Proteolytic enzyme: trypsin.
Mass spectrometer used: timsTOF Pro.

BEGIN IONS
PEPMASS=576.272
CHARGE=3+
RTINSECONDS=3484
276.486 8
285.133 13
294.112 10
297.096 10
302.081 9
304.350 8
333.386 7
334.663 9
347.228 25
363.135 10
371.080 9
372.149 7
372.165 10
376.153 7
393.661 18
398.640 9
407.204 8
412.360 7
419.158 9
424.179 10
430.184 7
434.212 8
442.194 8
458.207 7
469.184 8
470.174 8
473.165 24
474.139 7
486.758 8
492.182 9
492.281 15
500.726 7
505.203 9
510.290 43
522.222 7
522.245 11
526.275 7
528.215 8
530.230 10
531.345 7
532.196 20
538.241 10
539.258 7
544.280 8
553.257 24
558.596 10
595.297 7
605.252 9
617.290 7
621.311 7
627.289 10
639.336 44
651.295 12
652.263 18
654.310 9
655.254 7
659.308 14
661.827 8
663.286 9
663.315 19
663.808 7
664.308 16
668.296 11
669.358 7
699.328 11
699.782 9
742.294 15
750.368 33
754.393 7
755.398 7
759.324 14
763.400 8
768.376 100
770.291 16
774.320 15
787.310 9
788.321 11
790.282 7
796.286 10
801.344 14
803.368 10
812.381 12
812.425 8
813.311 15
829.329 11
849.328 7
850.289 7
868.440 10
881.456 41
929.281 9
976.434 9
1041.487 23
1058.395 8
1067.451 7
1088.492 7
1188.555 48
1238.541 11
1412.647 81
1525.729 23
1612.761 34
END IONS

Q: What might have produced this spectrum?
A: NSLSHFC[Carbamidomethyl]IEEYSIK
How sure: secure

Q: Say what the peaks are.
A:
768.376  y6
1412.647  y11
1188.555  y9
639.336  y5
510.290  y4
881.456  y7
1612.761  y13
750.368  y6-H2O
347.228  y3
1525.729  y12
1041.487  y8
532.196  internal SHFC[Carbamidomethyl]
663.315  y10++
492.281  y4-H2O
285.133  internal HF
829.329  b7-NH3
372.165  internal SHF
334.663  b6-H2O++
654.310  y10-H2O++
539.258  b5